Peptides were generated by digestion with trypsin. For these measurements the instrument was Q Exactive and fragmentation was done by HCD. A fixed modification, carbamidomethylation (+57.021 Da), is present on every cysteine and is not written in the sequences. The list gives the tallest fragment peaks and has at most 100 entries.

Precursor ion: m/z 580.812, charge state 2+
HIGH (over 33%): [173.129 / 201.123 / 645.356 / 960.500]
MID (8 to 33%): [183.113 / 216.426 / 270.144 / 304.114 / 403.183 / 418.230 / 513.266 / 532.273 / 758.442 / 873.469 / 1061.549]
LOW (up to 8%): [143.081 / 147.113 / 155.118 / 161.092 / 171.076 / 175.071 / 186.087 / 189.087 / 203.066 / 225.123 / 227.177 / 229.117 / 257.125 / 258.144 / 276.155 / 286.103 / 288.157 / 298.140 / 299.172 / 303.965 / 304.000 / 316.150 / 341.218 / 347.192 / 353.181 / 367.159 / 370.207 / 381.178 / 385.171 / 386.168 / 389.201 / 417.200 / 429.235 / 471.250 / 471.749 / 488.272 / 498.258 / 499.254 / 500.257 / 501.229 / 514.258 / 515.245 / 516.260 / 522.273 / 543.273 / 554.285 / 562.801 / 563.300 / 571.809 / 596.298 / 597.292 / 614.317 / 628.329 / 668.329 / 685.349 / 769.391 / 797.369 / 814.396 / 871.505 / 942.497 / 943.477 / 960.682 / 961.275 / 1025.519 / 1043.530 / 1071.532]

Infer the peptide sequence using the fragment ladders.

The neutral mass of the precursor (m/z 580.812, 2+) is 1159.609 Da.

Stepping through the y ions from the C-terminus, beginning from water plus a proton (19.018):
y1 147.113: +128.095 = K
y2 276.155: +129.042 = E
y3 347.192: +71.037 = A
y4 418.230: +71.038 = A
y5 532.273: +114.043 = N
y6 645.356: +113.083 = L/I
y7 758.442: +113.086 = L/I
y8 873.469: +115.027 = D
y9 960.500: +87.031 = S
y10 1061.549: +101.049 = T
Taking the last y ion from MH+ leaves 99.07 = V

b ladder (N-terminus first), start = proton (1.007):
b2 201.123: +200.116 = a gap consistent with L/I + S, or T + V
b3 288.157: +87.034 = S
b4 403.183: +115.026 = D

The peptide VTSDIINAAEK is the match, with a theoretical mass of 1159.608 Da. The masses do not tell L from I, so that choice is not read from the ladders.

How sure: 99%
Annotation:
| m/z | ion |
|---|---|
| 143.081 | int(AA) |
| 147.113 | y1 |
| 161.092 | int(TS-CO) |
| 171.076 | int(TS-H2O) |
| 173.129 | a2 |
| 175.071 | int(SD-CO) |
| 183.113 | b2-H2O |
| 186.087 | int(NA) |
| 189.087 | int(TS) |
| 201.123 | b2 |
| 203.066 | int(SD) |
| 227.177 | int(II) |
| 229.117 | int(DI) |
| 257.125 | int(NAA) |
| 258.144 | y2-H2O |
| 270.144 | b3-H2O |
| 276.155 | y2 |
| 286.103 | int(TSD-H2O) |
| 288.157 | b3 |
| 298.140 | int(SDI-H2O) |
| 299.172 | int(INA) |
| 304.114 | int(TSD) |
| 316.150 | int(SDI) |
| 341.218 | int(IIN) |
| 347.192 | y3 |
| 370.207 | int(INAA) |
| 385.171 | b4-H2O |
| 386.168 | int(NAAE) |
| 403.183 | b4 |
| 417.200 | int(TSDI) |
| 418.230 | y4 |
| 429.235 | int(SDII) |
| 471.749 | y9-H2O++ |
| 498.258 | b5-H2O |
| 514.258 | y5-H2O |
| 515.245 | y5-NH3 |
| 522.273 | y10-H2O++ |
| 532.273 | y5 |
| 571.809 | prec-H2O++ |
| 628.329 | y6-NH3 |
| 645.356 | y6 |
| 758.442 | y7 |
| 873.469 | y8 |
| 942.497 | y9-H2O |
| 943.477 | y9-NH3 |
| 960.500 | y9 |
| 1043.530 | y10-H2O |
| 1061.549 | y10 |